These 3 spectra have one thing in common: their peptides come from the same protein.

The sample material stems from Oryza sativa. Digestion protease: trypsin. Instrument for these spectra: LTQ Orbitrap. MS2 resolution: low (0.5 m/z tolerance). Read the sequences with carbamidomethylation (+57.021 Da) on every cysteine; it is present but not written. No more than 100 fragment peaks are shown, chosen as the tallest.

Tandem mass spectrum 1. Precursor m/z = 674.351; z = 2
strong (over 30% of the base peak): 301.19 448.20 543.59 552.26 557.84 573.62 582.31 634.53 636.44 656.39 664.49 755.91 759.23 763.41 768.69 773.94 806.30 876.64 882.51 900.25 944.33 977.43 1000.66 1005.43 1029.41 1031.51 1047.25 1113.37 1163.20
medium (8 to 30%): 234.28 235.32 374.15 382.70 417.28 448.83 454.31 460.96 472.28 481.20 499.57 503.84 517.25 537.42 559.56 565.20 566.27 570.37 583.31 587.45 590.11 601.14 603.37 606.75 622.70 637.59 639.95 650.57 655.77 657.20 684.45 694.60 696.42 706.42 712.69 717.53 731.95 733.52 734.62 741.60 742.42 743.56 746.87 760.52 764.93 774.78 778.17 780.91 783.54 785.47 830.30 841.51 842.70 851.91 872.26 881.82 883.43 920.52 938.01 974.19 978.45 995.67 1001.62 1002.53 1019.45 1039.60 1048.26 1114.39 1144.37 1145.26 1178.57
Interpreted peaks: 301.19 y3 +PGK; 448.20 y4 +F; 763.41 y6 +EW; 876.64 y7 +I; 1005.43 y8 +E; 582.31 y10++ +GT; 472.28 b5; 900.25 b8 +IEW; 1144.37 b10 +FP; 454.31 b5-H2O; 1029.41 b9-H2O
ID: AIGTEIEWFPGK 99%

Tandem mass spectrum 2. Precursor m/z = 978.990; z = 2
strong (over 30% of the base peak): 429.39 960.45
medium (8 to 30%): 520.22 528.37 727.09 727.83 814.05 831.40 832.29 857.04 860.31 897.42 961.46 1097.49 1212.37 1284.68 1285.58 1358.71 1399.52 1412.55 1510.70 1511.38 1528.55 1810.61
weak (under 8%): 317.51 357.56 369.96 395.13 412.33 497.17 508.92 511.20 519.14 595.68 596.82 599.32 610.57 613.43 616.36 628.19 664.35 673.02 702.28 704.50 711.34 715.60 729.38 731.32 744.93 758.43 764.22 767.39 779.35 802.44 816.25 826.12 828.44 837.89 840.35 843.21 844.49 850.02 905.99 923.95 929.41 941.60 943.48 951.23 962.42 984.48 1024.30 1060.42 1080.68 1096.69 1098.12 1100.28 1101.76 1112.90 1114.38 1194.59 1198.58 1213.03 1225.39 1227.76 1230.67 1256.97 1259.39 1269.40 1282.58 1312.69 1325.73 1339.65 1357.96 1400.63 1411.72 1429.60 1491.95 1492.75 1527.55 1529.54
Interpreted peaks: 429.39 y4; 528.37 y5 +V; 599.32 y6 +A; 840.35 y9 +LGA; 897.42 y10 +G; 984.48 y11 +S; 1097.49 y12 +L; 1325.73 y14 +LD; 857.04 y18++; 860.31 b8; 1060.42 b10 +LS; 1230.67 b12 +GL; 1358.71 b14 +GA; 1429.60 b15 +A; 1528.55 b16 +V; 1810.61 b19 +PNA; 511.20 y5-NH3; 1194.59 y13-H2O; 843.21 b8-NH3; 1269.40 b13-H2O; 1411.72 b15-H2O; 832.29 a8; 727.09 b7-H2O or y8; 1212.37 b12-H2O or y13; 1412.55 y15 or b15-NH3; 1510.70 b16-H2O or y16-NH3; 1529.54 b16 iso1
ID: (+42.01)-SDGKDSLDLSGLGAAVPNAK 99%

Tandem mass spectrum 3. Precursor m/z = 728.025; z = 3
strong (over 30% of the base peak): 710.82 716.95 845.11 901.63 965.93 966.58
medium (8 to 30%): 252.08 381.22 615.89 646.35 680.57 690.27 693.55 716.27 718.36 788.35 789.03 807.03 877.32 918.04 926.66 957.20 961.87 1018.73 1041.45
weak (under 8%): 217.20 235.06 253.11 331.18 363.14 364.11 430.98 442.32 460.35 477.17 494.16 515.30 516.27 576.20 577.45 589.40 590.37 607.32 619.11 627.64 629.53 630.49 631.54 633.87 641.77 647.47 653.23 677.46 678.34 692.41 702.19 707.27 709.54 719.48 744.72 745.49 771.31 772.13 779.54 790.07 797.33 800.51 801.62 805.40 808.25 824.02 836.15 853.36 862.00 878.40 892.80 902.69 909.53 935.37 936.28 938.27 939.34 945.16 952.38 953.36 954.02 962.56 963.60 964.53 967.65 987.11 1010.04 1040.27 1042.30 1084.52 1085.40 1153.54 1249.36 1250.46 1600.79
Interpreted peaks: 331.18 y3 +ALK; 460.35 y4 +E; 615.89 y10++; 680.57 y11++ +E; 845.11 y14++ +LSE; 901.63 y15++ +I; 965.93 y16++ +E; 690.27 y17+++ +H; 252.08 b2 +NH; 381.22 b3 +E; 494.16 b4 +I; 607.32 b5 +L; 952.38 b8 +SEE; 797.33 b13++; 862.00 b14++ +E; 926.66 b15++ +E; 961.87 b16++ +A; 1018.73 b17++ +L; 442.32 y4-H2O; 957.20 y16-H2O++; 235.06 b2-NH3; 363.14 b3-H2O; 364.11 b3-NH3; 805.40 b7-H2O; 935.37 b8-NH3; 788.35 y13++ or b13-H2O++; 936.28 b8-NH3 iso1
ID: NHEILSEEIQERDEEALK 99%

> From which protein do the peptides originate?
Nucleosome assembly protein 1;2 (NAP1;2, Q53WK4).

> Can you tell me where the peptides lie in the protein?
SDGKDSLDLSGLGAAVPNAK (2-21), NHEILSEEIQERDEEALK (141-158), AIGTEIEWFPGK (208-219).

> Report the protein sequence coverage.
Residue count: 50 covered of 364 total (14%).